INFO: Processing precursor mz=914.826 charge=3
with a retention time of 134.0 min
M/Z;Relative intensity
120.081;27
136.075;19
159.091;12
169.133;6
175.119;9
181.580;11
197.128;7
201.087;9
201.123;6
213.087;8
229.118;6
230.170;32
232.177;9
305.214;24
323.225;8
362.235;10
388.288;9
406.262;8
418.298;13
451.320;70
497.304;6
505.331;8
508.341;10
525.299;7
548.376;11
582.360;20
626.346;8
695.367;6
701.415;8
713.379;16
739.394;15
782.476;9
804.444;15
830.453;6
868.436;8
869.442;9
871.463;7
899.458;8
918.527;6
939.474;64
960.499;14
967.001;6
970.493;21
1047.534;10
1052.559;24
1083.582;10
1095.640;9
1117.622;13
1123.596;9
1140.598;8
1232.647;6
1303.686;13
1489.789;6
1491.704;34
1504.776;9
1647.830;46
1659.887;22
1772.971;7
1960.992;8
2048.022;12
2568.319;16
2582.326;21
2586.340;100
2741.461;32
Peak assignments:
451.320	y1 +K(tmtpro)
582.360	y2 +M
782.476	y4 +SI
1117.622	y7 +LAE(na)
1232.647	y8 +D
1303.686	y9 +A
1489.789	y11 +SV
1659.887	y13 +GL
830.453	y13^2
1772.971	y14 +I
362.235	b1 +(tmtpro)-G
525.299	b2 +Y
626.346	b3 +T
713.379	b4 +S
899.458	b5 +W
970.493	b6 +A
1083.582	b7 +I
1140.598	b8 +G
1960.992	b16
2048.022	b17 +S
695.367	b4-H2O
497.304	a2
871.463	a5
136.075	immonium Y
159.091	immonium W
305.214	whole tag
Proposed peptides: {"(tmtpro)-GYTSWAIGLSVADLAESIMK(tmtpro) and a sodium ion in place of a proton (+21.982 Da), position not fixed by the fragments": "highly likely, 90%"}
From protein: L-lactate dehydrogenase A chain (Ldha, P06151)
Location: 246-265
Taxon: Mus musculus
Measured neutral mass: 2741.456 Da

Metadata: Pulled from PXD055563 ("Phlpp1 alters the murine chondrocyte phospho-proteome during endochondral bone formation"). Taxon: Mus musculus. The sample: material: chondrocytes; extract: total protein (unenriched); fraction: 06. The protease here was trypsin. Note that the instrument was Orbitrap Fusion Lumos.